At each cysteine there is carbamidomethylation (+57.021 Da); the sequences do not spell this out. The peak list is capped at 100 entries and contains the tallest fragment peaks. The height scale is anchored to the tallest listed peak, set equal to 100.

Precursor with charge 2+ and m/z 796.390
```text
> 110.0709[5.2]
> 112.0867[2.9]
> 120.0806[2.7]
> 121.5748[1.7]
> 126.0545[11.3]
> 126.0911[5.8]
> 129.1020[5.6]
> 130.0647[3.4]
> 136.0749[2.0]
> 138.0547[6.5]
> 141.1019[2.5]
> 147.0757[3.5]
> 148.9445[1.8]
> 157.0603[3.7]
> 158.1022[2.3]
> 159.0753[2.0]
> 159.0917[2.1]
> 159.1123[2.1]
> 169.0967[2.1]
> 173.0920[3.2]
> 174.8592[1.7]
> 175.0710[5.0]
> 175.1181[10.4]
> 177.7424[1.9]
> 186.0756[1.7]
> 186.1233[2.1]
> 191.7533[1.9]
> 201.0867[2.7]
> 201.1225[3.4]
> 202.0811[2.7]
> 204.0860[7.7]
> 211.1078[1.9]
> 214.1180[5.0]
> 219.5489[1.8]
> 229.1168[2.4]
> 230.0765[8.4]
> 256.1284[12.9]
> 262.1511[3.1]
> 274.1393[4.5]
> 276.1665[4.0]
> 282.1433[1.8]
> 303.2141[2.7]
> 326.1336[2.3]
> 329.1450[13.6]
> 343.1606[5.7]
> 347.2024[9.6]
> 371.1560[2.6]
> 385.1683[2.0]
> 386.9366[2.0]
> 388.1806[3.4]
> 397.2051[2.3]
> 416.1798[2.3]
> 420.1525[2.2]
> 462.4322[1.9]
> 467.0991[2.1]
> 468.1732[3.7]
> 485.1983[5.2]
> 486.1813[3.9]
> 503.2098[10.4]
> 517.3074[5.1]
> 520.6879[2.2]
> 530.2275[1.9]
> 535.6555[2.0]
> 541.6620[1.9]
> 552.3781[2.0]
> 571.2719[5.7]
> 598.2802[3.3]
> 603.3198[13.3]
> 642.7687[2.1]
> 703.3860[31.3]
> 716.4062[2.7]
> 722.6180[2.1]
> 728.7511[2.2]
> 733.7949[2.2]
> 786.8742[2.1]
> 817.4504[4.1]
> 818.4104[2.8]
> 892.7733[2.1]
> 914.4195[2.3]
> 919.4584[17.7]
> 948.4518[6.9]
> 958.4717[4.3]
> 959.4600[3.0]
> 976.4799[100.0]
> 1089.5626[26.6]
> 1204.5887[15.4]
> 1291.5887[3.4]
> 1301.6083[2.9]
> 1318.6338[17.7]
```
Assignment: not identified

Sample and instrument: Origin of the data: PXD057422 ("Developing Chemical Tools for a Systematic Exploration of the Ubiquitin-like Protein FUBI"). The sample comes from Homo sapiens. Sample details: strain: HEK293T; material: cell lysate pulldown; extract: neutravidin affinity pulldown. Cleavage enzyme: trypsin. Which instrument? Orbitrap Exploris 480. Note that fragments of known charge are reported as if singly charged.